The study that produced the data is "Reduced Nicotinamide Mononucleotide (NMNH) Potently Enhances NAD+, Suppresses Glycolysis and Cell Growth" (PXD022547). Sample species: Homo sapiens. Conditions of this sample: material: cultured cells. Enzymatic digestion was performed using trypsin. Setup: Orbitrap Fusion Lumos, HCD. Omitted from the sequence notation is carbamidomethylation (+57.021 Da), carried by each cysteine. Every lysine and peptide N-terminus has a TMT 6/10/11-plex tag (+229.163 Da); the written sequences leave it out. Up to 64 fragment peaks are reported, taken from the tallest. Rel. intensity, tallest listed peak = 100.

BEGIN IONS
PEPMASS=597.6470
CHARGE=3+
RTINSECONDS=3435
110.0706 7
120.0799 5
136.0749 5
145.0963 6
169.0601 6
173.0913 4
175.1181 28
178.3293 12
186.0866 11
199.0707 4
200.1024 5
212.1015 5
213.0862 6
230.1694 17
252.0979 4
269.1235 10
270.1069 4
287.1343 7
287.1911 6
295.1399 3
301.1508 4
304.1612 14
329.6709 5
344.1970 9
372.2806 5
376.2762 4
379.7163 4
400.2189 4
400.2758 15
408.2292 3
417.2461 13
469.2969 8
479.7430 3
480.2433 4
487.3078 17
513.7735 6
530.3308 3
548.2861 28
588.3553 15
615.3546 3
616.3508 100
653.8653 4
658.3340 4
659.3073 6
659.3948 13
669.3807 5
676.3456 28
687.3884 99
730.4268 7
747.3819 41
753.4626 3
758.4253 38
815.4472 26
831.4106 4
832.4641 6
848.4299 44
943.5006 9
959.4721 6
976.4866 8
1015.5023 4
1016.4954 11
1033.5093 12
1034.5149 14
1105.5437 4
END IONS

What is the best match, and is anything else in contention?
GLSEAAGQTAQMLER 99%

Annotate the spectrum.
145.10 (int(TA-CO)), 173.09 (int(TA)), 175.12 (y1), 186.09 (int(GQ)), 200.10 (int(AQ)), 230.17 (whole tag), 287.13 (y2-NH3), 287.19 (b1), 301.15 (int(QTA)), 304.16 (y2), 329.67 (y5-H2O(2+)), 372.28 (a2), 400.22 (y3-NH3), 400.28 (b2), 417.25 (y3), 469.30 (b3-H2O), 479.74 (y8-H2O(2+)), 480.24 (y8-H2O(2+) iso1), 487.31 (b3), 548.29 (y4), 588.36 (a4), 616.35 (b4), 658.33 (y5-H2O), 659.39 (a5), 669.38 (b5-H2O), 676.35 (y5), 687.39 (b5), 730.43 (a6), 747.38 (y6), 758.43 (b6), 815.45 (b7), 831.41 (y7-NH3), 848.43 (y7), 943.50 (b8), 976.49 (y8), 1015.50 (y9-H2O), 1033.51 (y9), 1034.51 (y9 iso1)

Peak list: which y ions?
y1, y2, y3, y4, y5, y6, y7, y8 and y9.

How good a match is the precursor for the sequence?
From the calculated m/z, 597.6471, an error of -0.2 ppm follows.